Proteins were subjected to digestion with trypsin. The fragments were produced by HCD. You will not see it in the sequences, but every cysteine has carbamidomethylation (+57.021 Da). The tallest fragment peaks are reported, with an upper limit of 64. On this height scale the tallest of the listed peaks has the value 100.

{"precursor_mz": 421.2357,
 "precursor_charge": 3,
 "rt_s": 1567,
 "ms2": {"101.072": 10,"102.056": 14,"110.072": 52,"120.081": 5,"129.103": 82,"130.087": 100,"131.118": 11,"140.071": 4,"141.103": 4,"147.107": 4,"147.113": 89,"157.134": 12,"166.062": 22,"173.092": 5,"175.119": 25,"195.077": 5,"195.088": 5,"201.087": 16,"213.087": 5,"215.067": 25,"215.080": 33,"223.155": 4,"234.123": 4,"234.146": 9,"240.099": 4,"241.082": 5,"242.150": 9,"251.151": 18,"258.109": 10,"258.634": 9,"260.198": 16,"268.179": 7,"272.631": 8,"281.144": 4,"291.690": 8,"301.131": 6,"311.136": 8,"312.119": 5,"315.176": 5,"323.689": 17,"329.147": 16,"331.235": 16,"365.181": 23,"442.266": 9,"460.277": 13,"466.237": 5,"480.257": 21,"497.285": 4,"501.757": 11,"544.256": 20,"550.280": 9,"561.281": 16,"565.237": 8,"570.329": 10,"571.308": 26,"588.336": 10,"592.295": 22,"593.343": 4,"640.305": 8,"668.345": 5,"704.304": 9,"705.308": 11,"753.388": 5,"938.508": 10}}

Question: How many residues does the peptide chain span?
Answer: A total of 10 residues.

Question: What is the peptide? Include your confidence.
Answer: KRM[Oxidation]EIQEAIK
Conf.: confident

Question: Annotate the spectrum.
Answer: immonium Q at 101.07, immonium E at 102.06, y1-H2O at 129.10, y1-NH3 at 130.09, y1 at 147.11, y2 at 260.20, b2-NH3 at 268.18, b4-NH3++ at 272.63, b4++ at 281.14, QEA-H2O internal at 311.14, QEA internal at 329.15, y3 at 331.24, y4-H2O at 442.27, y4 at 460.28, b7++ at 466.24, b4-CH4SO at 497.29, b8++ at 501.76, b4-NH3 at 544.26, b4 at 561.28, y5-H2O at 570.33, y5-NH3 at 571.31, y5 at 588.34, b8-CH4SO at 938.51

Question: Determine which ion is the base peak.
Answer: Ion: y1-NH3. m/z: 130.087. Corresponds to the last residue (K), charge 1+ after loss of ammonia.